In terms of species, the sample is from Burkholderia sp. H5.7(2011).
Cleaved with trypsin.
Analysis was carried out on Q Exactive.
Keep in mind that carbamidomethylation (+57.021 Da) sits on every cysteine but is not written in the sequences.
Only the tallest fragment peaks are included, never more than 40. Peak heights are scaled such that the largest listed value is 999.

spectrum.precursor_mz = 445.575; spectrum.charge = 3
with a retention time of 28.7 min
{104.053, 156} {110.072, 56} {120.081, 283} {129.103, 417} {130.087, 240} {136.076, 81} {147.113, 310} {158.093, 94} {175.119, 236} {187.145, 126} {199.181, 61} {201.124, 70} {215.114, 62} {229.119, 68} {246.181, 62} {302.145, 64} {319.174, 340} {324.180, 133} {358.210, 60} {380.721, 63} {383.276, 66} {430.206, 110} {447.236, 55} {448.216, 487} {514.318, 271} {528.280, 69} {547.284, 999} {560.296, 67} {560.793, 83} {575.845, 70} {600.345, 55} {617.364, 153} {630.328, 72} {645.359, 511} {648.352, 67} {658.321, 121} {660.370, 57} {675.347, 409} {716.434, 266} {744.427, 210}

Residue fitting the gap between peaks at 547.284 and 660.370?
The separation is 113.086, consistent with leucine or isoleucine (L/I) at residue mass 113.084.

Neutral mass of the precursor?
Taking the proton mass 1.00728 off the m/z and then multiplying by 3 gives 1333.703 Da.

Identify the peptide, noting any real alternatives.
#1 LDKGNFIVESGR - 99%

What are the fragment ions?
y_1	175.119
y_3	319.174
y_4	448.216
y_5	547.284
y_6	660.370
b_2	229.119
b_5	528.280
b_6	675.347
y_1-NH3	158.093
y_2-NH3	215.114
y_3-NH3	302.145
y_4-H2O	430.206
b_6-NH3	658.321
a_2	201.124
internal-KGNF	447.236
Imm-F	120.081

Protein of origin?
Transcription termination/antitermination protein NusA (nusA, A0AA88Z5J6, Burkholderia cepacia), residues 148 to 159; number of other genes with the same peptide: 1.

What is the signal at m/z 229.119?
m/z 229.119 = b_2; the first 2 residues (LD), charge 1+.

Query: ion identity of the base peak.
The peak at m/z 547.284 is assigned to y_5, which represents the last 5 residues (VESGR), charge 1+.